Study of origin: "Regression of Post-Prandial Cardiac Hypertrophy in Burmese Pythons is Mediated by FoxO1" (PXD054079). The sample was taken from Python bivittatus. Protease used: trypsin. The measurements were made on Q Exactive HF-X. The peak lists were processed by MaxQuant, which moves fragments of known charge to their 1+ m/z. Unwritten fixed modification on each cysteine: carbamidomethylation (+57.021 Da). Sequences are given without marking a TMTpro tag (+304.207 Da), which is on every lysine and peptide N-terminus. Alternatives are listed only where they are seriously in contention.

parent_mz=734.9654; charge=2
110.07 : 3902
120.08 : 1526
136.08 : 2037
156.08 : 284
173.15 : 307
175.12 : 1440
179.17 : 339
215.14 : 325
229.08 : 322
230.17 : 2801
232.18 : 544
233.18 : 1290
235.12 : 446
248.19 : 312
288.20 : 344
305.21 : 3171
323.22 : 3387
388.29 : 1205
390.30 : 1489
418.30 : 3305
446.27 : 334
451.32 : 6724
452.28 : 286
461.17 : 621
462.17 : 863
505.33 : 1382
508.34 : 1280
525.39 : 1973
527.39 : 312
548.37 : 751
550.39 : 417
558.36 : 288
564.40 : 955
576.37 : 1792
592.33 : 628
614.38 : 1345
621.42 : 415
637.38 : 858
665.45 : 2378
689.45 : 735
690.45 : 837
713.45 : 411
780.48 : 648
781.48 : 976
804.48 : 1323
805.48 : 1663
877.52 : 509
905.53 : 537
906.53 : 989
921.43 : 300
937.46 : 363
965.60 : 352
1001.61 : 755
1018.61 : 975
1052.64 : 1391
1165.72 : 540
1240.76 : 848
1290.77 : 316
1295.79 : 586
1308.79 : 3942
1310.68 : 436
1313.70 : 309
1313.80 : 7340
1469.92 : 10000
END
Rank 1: LSAIDTIK [50%]; or LSALDTLK [50%]
The I/L forms fit the peaks equally well.
Marked peaks for the first candidate:
* 451.32 = y1
* 564.40 = y2
* 665.45 = y3
* 780.48 = y4
* 418.30 = b1
* 505.33 = b2
* 576.37 = b3
* 689.45 = b4
* 804.48 = b5
* 905.53 = b6
* 1018.61 = b7
* 558.36 = b3-H2O
* 390.30 = a1
* 548.37 = a3
* 877.52 = a6
* 305.21 = intact tag